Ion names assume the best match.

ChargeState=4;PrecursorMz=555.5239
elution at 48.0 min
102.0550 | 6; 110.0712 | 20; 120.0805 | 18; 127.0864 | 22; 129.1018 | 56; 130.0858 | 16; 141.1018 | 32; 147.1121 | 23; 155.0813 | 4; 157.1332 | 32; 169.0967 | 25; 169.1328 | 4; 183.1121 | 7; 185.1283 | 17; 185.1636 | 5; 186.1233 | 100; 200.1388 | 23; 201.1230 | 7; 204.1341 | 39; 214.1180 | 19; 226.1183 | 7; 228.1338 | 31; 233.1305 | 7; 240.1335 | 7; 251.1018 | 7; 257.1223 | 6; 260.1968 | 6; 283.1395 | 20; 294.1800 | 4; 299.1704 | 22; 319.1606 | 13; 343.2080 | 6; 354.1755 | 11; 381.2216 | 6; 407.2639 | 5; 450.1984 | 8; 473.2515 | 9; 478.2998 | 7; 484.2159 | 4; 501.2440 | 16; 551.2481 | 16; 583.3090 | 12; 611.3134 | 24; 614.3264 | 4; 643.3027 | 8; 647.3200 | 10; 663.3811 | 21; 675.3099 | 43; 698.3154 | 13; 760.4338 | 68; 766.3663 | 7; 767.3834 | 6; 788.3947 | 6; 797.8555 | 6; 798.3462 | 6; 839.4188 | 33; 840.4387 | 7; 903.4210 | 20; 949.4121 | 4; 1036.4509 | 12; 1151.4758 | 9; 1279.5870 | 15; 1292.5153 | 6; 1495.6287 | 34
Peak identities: 102.0550 [Imm-E], 110.0712 [Imm-H], 120.0805 [Imm-F], 129.1018 [y1-H2O], 130.0858 [y1-NH3], 147.1121 [y1], 186.1233 [a2], 204.1341 [y2], 214.1180 [b2], 299.1704 [int. ALN], 319.1606 [y3], 450.1984 [y4], 551.2481 [y5], 583.3090 [b11-H2O(2+)], 698.3154 [y6], 797.8555 [y15(2+)], 949.4121 [y9], 1036.4509 [y10], 1151.4758 [y11], 1495.6287 [y14]
Shortlist:
  NVALNLVSEKDSGGHFTMDGK, probability 99%
Chemical formula: C94H151N27O33S
Theoretical neutral mass: 2218.0688 Da
Mass error: -1.1 ppm
Share of listed intensity explained: 42%
Backbone bonds with an ion: 12 of 20
Source protein: Major surface protein (HMPREF9195_00983, A0AA87NTL4)
Order not fixed by the main ion series: N1-V2, A3-L6, S8-K10, G13-H15
Another precursor seems to contribute: M[Oxidation]IREEIDPGQAFIK (3+), giving 260.1968 [y2], 407.2639 [y3], 478.2998 [y4], 663.3811 [y6], 675.3099 [b5], 760.4338 [y7], 788.3947 [b6], 903.4210 [b7]

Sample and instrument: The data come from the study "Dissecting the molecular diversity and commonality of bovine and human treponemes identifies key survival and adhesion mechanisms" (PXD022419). Sample conditions: material: cell pellet. Proteolytic enzyme: trypsin. Measured on Q Exactive.